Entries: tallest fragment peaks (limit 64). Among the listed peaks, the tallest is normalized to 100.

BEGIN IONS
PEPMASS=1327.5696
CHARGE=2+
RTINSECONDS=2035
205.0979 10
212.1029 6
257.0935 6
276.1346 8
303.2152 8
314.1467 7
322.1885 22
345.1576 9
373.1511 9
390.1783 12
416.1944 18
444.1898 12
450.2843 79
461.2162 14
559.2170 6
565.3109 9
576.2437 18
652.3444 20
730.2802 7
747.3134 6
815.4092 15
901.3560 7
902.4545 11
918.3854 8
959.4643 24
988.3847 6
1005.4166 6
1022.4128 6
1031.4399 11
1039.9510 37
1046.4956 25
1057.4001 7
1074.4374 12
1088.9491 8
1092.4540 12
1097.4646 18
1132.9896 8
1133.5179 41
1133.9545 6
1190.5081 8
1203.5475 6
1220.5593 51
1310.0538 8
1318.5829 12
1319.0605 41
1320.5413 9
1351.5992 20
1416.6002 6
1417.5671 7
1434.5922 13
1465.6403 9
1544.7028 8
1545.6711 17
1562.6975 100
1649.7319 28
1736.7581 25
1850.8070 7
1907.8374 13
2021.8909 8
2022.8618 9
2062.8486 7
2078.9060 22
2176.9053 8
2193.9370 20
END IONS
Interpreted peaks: 303.2152 = y2+ +RK, 450.2843 = y3+ +F, 565.3109 = y4+ +D, 652.3444 = y5+ +S, 815.4092 = y6+ +Y, 902.4545 = y7+ +S, 959.4643 = y8+ +G, 1046.4956 = y9+ +S, 1133.5179 = y10+ +S, 1220.5593 = y11+ +S, 1351.5992 = y12+ +M, 1465.6403 = y13+ +N, 1562.6975 = y14+ +P, 1649.7319 = y15+ +S, 1736.7581 = y16+ +S, 1850.8070 = y17+ +N, 1907.8374 = y18+ +G, 2021.8909 = y19+ +N, 2078.9060 = y20+ +G, 1039.9510 = y20++, 2193.9370 = y21+ +N(+0.98), 1097.4646 = y21++, 1132.9896 = y22++ +A, 205.0979 = b2+ +FG, 276.1346 = b3+ +A, 390.1783 = b4+ +N, 461.2162 = b5+ +A, 576.2437 = b6+ +N(+0.98), 747.3134 = b8+ +GN, 918.3854 = b10+ +GN, 1005.4166 = b11+ +S, 1092.4540 = b12+ +S, 1434.5922 = b15+ +PNM, 1203.5475 = y11-NH3+, 1544.7028 = y14-H2O+, 1545.6711 = y14-NH3+, 1031.4399 = y20-NH3++, 2176.9053 = y21-NH3+, 1088.9491 = y21-NH3++, 373.1511 = b4-NH3+, 444.1898 = b5-NH3+, 559.2170 = b6-NH3+, 730.2802 = b8-NH3+, 901.3560 = b10-NH3+, 988.3847 = b11-NH3+, 1074.4374 = b12-H2O+, 1417.5671 = b15-NH3+, 1318.5829 = p-H2O++, 1319.0605 = p-NH3++, 212.1029 = int(PN), 314.1467 = int(GANA)
Possible identities:
#1 FGANAN(+0.98)GNGNSSPNMSSSGSYSDFRK 0.98
Monoisotopic mass: 2653.1099 Da; Intensity explained: 88%; Bond coverage: 23 of 25; Observed mass: 2653.125 Da

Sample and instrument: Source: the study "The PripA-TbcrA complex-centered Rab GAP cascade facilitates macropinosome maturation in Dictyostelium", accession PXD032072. The sample was obtained from Dictyostelium discoideum. The digesting enzyme was trypsin. Instrument: Q Exactive (fragmentation by HCD).